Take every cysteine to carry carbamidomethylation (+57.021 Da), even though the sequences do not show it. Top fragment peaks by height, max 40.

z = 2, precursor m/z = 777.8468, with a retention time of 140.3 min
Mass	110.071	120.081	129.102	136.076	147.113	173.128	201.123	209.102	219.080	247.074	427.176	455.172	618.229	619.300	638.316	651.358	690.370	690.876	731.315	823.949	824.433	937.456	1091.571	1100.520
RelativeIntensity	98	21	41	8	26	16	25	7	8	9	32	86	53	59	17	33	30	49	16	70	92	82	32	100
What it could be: {"DMAHYIADQSFEK": 0.99}
PTMs: none; Formula: C68H99N17O23S; Intensity explained: 66%; Cleavages seen: 7 of 12; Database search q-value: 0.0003; Source protein: Tol-Pal system protein TolB (tolB, P0A173); Location: 141-153; Taxon: Pseudomonas putida; Order taken from the database: D1-M2, A7-D8, Q9-E12
Marked peaks: 1100.52 y9; 110.07 Imm-H; 455.17 b4; 937.46 y8; 619.30 y10^2; 618.23 b5; 129.10 y1-H2O; 427.18 a4; 147.11 y1; 120.08 Imm-F; 638.32 y5; 731.32 b6; 247.07 b2; 219.08 a2; 136.08 Imm-Y; 209.10 internal AH

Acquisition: The sample derives from Pseudomonas putida KT2440. Sample conditions: strain: PaW85 (KT2440 isogenic); material: whole cells; genotype: wild type; medium: M9 glucose + casamino acids; time: mid-log phase. Enzymatic digestion was performed using trypsin. For these measurements the instrument was LTQ Orbitrap XL.